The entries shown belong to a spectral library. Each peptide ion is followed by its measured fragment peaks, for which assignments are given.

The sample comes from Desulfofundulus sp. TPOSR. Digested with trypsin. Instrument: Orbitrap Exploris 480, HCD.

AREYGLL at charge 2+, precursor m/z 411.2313
101.071	20
102.056	15 Imm-E
110.072	14
120.082	46
121.040	13
129.103	47
132.092	11
132.102	755 y1
136.077	48 Imm-Y
143.118	176 internal-GL-CO
150.059	23
167.083	24
169.097	15
171.114	69 internal-GL
175.120	36
184.109	20
187.145	31
211.121	27 b2-NH3
212.104	37
228.148	33 b2
233.129	13
233.166	26
244.300	12
245.188	39 y2
250.655	11
261.159	15
275.146	40
289.142	24 b5 2+
303.178	14
323.176	22
325.150	14
329.197	12 a3
331.686	125
340.163	17 b3-NH3
351.205	19
357.191	31 b3
362.154	11
390.210	100
492.259	47 a4
497.290	12
509.269	40
520.250	55 b4
527.302	23
532.028	15
532.258	13
534.298	16
537.282	210
545.324	36
549.280	111 a5
559.272	12 b5-H2O
560.255	30 b5-NH3
565.809	19
576.293	12
577.275	1000 b5
611.321	28
614.468	11
645.330	13
647.381	25
650.363	142
662.364	915 a6
673.359	24
690.359	768 b6
693.397	12
712.781	14
Estimated confidence: 0.95

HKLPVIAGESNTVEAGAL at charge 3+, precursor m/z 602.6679
101.072	14
102.056	24 Imm-E
110.072	39 Imm-H
120.082	37
129.067	21
129.103	74
132.103	101 y1
136.076	29
157.135	21
158.093	23
175.120	92
203.140	26 y2
212.104	12
213.088	12
214.131	13
229.129	30
240.135	13
245.078	30
258.110	13
279.135	17
342.215	18
358.163	31
359.241	81
379.247	12 b3
410.564	14
414.762	15
416.563	16
429.202	20
456.235	71
488.201	14
488.286	192
523.296	19
558.286	15
568.271	18
573.819	25 b11 2+
575.307	1000
575.426	19
576.291	14
585.293	28
586.279	61
593.348	16
609.979	17
610.338	13
615.340	51 b12-H2O 2+
624.346	91 b12 2+
651.370	15
664.877	24 b13-H2O 2+
673.879	31 b13 2+
688.458	18 b6
699.420	13
700.420	32
716.363	13
738.398	65 b14 2+
760.369	43
773.922	15 b15 2+
788.925	14
794.397	19
802.426	23 b16 2+
802.935	27 b16 2+ iso1
833.411	15
914.464	29
934.502	18
972.455	16 y10-H2O
977.507	12
Estimated confidence: 0.99

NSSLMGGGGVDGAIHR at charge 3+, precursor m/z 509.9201
104.053	251 Imm-M
110.072	145 Imm-H
115.051	80 internal-GG
129.067	97 internal-GA
129.103	199
143.118	72
157.062	172
169.135	105
173.130	201 internal-SL-CO
174.088	315 a2
175.120	279 y1
187.146	59
189.071	57 internal-MG
199.181	95
201.125	132 internal-SL
202.083	463 b2
215.141	54
217.139	98
229.094	95 internal-GGGG
231.099	66
249.627	55
253.094	81
254.080	60
270.147	73
271.106	272 b3-H2O
277.167	59 y5 2+
289.115	72 b3
300.169	112
312.180	310 y2
328.164	66
334.681	110 y6 2+
361.186	101
384.190	116 b4-H2O
425.264	245 y3
431.219	56
441.238	99 y9 2+
469.744	128 y10 2+
489.252	70 y11-H2O 2+
493.294	133
496.301	87 y4
498.255	540 y11 2+
553.324	630 y5
563.779	327 y12 2+
620.322	55 y13 2+
622.339	181
622.995	54
650.851	123
651.340	138
668.351	1000 y6
675.416	68
684.361	63
707.391	74
708.052	69
767.422	133 y7
789.406	87
804.450	144
824.439	133 y8
881.458	122 y9
905.496	116
938.482	164 y10
939.500	78
995.506	681 y11
1126.547	125 y12
1136.542	75
Estimated confidence: 0.99